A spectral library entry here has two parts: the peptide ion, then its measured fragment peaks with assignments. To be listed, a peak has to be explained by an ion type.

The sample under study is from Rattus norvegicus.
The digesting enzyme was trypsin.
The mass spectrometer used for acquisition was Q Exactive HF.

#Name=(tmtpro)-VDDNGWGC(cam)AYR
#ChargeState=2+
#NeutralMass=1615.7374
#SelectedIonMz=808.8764
| m/e | Abundance [%] | ion |
| --- | --- | --- |
| 136.076 | 6 | Y immonium |
| 159.092 | 5 | W immonium |
| 175.119 | 15 | y1 |
| 305.214 | 14 | intact tag |
| 321.156 | 4 | y2-NH3 |
| 376.288 | 8 | a1 |
| 404.283 | 14 | b1 |
| 519.310 | 6 | b2 |
| 626.271 | 4 | y5 |
| 634.336 | 10 | b3 |
| 748.379 | 3 | b4 |
| 805.401 | 11 | b5 |
| 869.372 | 7 | y7 |
| 966.390 | 6 | y8-NH3 |
| 983.416 | 54 | y8 |
| 1048.507 | 8 | b7 |
| 1098.443 | 34 | y9 |
| 1213.468 | 14 | y10 |
| 1616.745 | 100 | precursor |
Est. probability: 99%

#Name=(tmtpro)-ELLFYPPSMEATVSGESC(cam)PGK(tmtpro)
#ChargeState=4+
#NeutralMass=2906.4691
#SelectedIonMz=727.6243
| m/e | Abundance [%] | ion |
| --- | --- | --- |
| 120.081 | 74 | F immonium |
| 136.076 | 58 | Y immonium |
| 159.076 | 7 | int GE-CO |
| 187.071 | 15 | int GE |
| 282.144 | 6 | int PPS |
| 305.214 | 17 | intact tag |
| 434.256 | 23 | b1 |
| 451.320 | 78 | y1 |
| 508.341 | 28 | y2 |
| 542.229 | 10 | int PPSME |
| 547.341 | 30 | b2 |
| 605.394 | 100 | y3 |
| 613.264 | 7 | int PPSMEA |
| 632.430 | 8 | a3 |
| 660.425 | 52 | b3 |
| 765.424 | 8 | y4 |
| 779.499 | 9 | a4 |
| 807.494 | 74 | b4 |
| 852.458 | 6 | y5 |
| 942.564 | 11 | a5 |
| 970.557 | 49 | b5 |
| 1125.553 | 6 | y8 |
Est. probability: 99%

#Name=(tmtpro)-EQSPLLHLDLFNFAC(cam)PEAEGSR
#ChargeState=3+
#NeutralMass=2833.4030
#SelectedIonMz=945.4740
| m/e | Abundance [%] | ion |
| --- | --- | --- |
| 110.071 | 73 | H immonium |
| 120.081 | 5 | F immonium |
| 175.119 | 6 | y1 |
| 223.155 | 6 | int LH-CO |
| 251.150 | 8 | int LH |
| 319.172 | 11 | y3 |
| 366.177 | 11 | int HLD |
| 434.256 | 8 | b1 |
| 479.261 | 7 | int LHLD |
| 519.252 | 11 | y5 |
| 562.315 | 8 | b2 |
| 631.337 | 13 | b3-H2O |
| 649.347 | 30 | b3 |
| 728.321 | 5 | y7-NH3 |
| 728.389 | 7 | b4-H2O |
| 745.347 | 28 | y7 |
| 746.400 | 6 | b4 |
| 831.489 | 13 | a5 |
| 859.484 | 64 | b5 |
| 905.377 | 22 | y8 |
| 972.568 | 83 | b6 |
| 976.415 | 30 | y9 |
| 1081.632 | 12 | a7 |
| 1109.627 | 43 | b7 |
| 1123.483 | 24 | y10 |
| 1220.500 | 5 | y11-NH3 |
| 1222.711 | 15 | b8 |
| 1237.526 | 37 | y11 |
| 1337.738 | 100 | b9 |
| 1384.593 | 36 | y12 |
| 1422.830 | 9 | a10 |
| 1450.822 | 25 | b10 |
| 1497.679 | 23 | y13 |
| 1569.895 | 6 | a11 |
| 1597.891 | 10 | b11 |
| 1612.705 | 33 | y14 |
| 1711.932 | 19 | b12 |
| 1725.790 | 19 | y15 |
| 1831.007 | 4 | a13 |
| 1859.001 | 10 | b13 |
| 1862.847 | 13 | y16 |
| 1930.041 | 6 | b14 |
| 2834.410 | 9 | precursor |
Est. probability: 99%

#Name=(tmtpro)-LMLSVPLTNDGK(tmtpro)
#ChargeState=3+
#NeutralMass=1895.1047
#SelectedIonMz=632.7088
| m/e | Abundance [%] | ion |
| --- | --- | --- |
| 183.149 | 33 | int PL-CO |
| 211.144 | 22 | int PL |
| 215.139 | 4 | int LT |
| 216.098 | 4 | int TN |
| 230.077 | 2 | int ND |
| 294.181 | 7 | int PLT-H2O |
| 305.214 | 10 | intact tag |
| 312.192 | 12 | int PLT |
| 331.125 | 4 | int TND |
| 390.304 | 6 | a1 |
| 418.298 | 33 | b1 |
| 426.235 | 2 | int PLTN |
| 451.320 | 17 | y1 |
| 508.341 | 57 | y2 |
| 515.796 | 5 | y7-H2O^2 |
| 521.344 | 2 | a2 |
| 541.262 | 7 | int PLTND |
| 549.339 | 44 | b2 |
| 605.358 | 2 | y3-H2O |
| 623.368 | 33 | y3 |
| 634.428 | 4 | a3 |
| 662.423 | 41 | b3 |
| 720.384 | 8 | y4-NH3 |
| 721.460 | 7 | a4 |
| 731.444 | 92 | b4-H2O |
| 737.411 | 34 | y4 |
| 749.455 | 100 | b4 |
| 820.448 | 3 | y5-H2O |
| 820.529 | 14 | a5 |
| 821.433 | 9 | y5-NH3 |
| 830.512 | 48 | b5-H2O |
| 838.458 | 40 | y5 |
| 848.523 | 46 | b5 |
| 933.527 | 4 | y6-H2O |
| 951.543 | 8 | y6 |
| 1031.573 | 13 | y7-NH3 |
| 1048.595 | 28 | y7 |
| 1058.661 | 2 | b7 |
Est. probability: 99%

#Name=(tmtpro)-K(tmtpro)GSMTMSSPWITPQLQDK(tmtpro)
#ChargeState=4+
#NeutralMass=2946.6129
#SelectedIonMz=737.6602
| m/e | Abundance [%] | ion |
| --- | --- | --- |
| 159.092 | 5 | W immonium |
| 198.124 | 5 | int PQ-CO |
| 226.119 | 29 | int PQ |
| 256.145 | 10 | int PW-CO |
| 284.140 | 15 | int PW |
| 305.215 | 10 | intact tag |
| 339.203 | 8 | int PQL |
| 451.320 | 46 | y1 |
| 566.348 | 27 | y2 |
| 677.380 | 10 | y3-NH3 |
| 694.408 | 27 | y3 |
| 807.490 | 28 | y4 |
| 918.525 | 5 | y5-NH3 |
| 935.552 | 5 | y5 |
| 1015.576 | 7 | y6-NH3 |
| 1032.602 | 52 | y6 |
| 1095.650 | 7 | b5-H2O |
| 1113.659 | 24 | b5 |
| 1244.701 | 21 | b6 |
| 1246.725 | 17 | y8 |
| 1303.737 | 5 | a7 |
| 1313.723 | 14 | b7-H2O |
| 1331.733 | 32 | b7 |
| 1390.768 | 13 | a8 |
| 1400.754 | 79 | b8-H2O |
| 1418.764 | 100 | b8 |
| 1487.821 | 5 | a9 |
| 1497.807 | 14 | b9-H2O |
| 1515.817 | 8 | b9 |
| 1673.902 | 44 | a10 |
| 1701.896 | 51 | b10 |
| 1786.989 | 5 | a11 |
| 1814.981 | 12 | b11 |
| 1898.021 | 5 | b12-H2O |
| 1916.030 | 10 | b12 |
Est. probability: 99%

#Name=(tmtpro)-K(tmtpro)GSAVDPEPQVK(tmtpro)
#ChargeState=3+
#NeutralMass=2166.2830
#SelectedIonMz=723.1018
| m/e | Abundance [%] | ion |
| --- | --- | --- |
| 198.124 | 2 | int PQ-CO |
| 226.119 | 9 | int PQ |
| 227.102 | 2 | int PE |
| 305.214 | 6 | intact tag |
| 325.187 | 3 | int PQV |
| 388.253 | 12 | y4^2 |
| 451.320 | 26 | y1 |
| 550.388 | 18 | y2 |
| 661.421 | 3 | y3-NH3 |
| 678.448 | 5 | y3 |
| 737.516 | 3 | b1 |
| 758.473 | 4 | y4-NH3 |
| 775.499 | 56 | y4 |
| 881.569 | 6 | b3 |
| 886.533 | 2 | y5-H2O |
| 904.542 | 3 | y5 |
| 924.611 | 5 | a4 |
| 952.607 | 15 | b4 |
| 1001.595 | 35 | y6 |
| 1023.681 | 6 | a5 |
| 1051.675 | 16 | b5 |
| 1116.624 | 4 | y7 |
| 1166.702 | 100 | b6 |
| 1263.755 | 3 | b7 |
| 1364.803 | 9 | a8 |
| 1392.798 | 30 | b8 |
| 1617.906 | 5 | b10 |
Est. probability: 99%